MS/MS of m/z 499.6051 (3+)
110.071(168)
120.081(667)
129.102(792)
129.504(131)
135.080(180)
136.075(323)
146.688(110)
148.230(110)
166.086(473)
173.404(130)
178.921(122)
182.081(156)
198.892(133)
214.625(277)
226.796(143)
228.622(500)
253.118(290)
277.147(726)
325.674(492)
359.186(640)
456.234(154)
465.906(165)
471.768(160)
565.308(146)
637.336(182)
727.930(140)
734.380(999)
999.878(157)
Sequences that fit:
  ARMPPPLPTRVDF - very high, 99%
Calculated monoisotopic mass: 1495.7970 Da; Matched intensity: 56%; Bond coverage: 7 of 12; Taxon: Homo sapiens
Annotation:
734.38  y6
277.15  b5^2
120.08  imm F
359.19  b3
228.62  b4^2
325.67  b6^2
166.09  y1
637.34  y5
456.23  b4

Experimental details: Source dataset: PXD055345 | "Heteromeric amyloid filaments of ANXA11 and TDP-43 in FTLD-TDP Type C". The sample was prepared from Homo sapiens. The sample: material: prefrontal cortex, sarkosyl-insoluble filament extract; clinical group: FTLD-TDP type C; extract: sarkosyl-insoluble, chymotrypsin digest; fraction: 5. Digestion protease: chymotrypsin. MS instrument: Q Exactive Plus | fragmentation: HCD.